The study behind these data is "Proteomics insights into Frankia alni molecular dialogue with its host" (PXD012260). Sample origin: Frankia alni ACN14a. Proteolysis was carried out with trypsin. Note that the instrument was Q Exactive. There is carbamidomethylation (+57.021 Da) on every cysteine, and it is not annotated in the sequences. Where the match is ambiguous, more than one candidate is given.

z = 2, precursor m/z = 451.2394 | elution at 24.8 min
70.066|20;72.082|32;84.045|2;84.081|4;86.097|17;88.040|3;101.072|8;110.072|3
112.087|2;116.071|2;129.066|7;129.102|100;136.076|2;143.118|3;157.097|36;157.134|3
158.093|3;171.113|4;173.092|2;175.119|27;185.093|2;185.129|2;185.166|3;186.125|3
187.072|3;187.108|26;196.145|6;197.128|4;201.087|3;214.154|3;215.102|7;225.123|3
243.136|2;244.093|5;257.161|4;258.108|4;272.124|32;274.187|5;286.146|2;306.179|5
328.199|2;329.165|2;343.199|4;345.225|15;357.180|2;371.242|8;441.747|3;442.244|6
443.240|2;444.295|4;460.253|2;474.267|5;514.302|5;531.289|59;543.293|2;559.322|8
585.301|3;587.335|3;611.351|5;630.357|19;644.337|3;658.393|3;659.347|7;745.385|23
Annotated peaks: 175.12 -> y_1 +R; 274.19 -> y_2 +V; 345.23 -> y_3 +A; 474.27 -> y_4 +E; 531.29 -> y_5 +G; 630.36 -> y_6 +V; 745.39 -> y_7 +D; 157.10 -> b_2 +GV; 272.12 -> b_3 +D; 158.09 -> y_1-NH3; 257.16 -> y_2-NH3; 328.20 -> y_3-NH3; 129.10 -> a_2; 143.12 -> int AV-CO; 171.11 -> int AV; 173.09 -> int EA-CO; 187.07 -> int GE; 187.11 -> int VD-CO; 201.09 -> int EA; 215.10 -> int VD; 258.11 -> int GEA; 72.08 -> imm. V; 84.05 -> imm. E-H2O; 88.04 -> imm. D; 112.09 -> imm. R-NH3
Possible peptides:
- GVDVGEAVR - 0.99
Cleavages seen: 7 of 8 | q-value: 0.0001 | Source protein: Transaldolase (tal, Q0RH18) | Residues: 70-78 | Observed mass: 900.464 Da